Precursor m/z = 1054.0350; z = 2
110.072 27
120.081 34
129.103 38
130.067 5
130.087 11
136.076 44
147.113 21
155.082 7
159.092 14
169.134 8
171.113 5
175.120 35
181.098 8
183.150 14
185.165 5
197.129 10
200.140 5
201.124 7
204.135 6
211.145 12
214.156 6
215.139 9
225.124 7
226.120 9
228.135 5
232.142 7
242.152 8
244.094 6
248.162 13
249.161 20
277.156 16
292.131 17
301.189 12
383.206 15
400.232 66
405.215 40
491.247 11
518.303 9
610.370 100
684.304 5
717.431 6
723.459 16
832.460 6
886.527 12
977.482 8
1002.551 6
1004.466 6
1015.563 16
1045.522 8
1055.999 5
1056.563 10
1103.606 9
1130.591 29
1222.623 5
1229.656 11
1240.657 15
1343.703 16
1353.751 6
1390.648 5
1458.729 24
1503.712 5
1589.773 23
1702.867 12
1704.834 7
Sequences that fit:
* IYQLMDNVDEYIPIPQR - very strong
Calculated monoisotopic mass: 2106.0456 Da; Precursor mass error: +4.7 ppm; Matched intensity: 61%; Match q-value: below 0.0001
Annotated peaks:
136.076: immonium Y
175.120: y1
183.150: internal-IP-28
211.145: internal-IP
214.156: internal-QL-28
226.120: internal-PQ
242.152: internal-QL
249.161: a2
277.156: b2
292.131: internal-YQ
383.206: y3-17
400.232: y3
405.215: b3
518.303: b4
610.370: y5
723.459: y6
886.527: y7
977.482: b8
1015.563: y8
1045.522: precursor-17^2+
1130.591: y9
1229.656: y10
1343.703: y11
1458.729: y12
1589.773: y13
1702.867: y14

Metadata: enzyme=trypsin. Acquired with HCD fragmentation.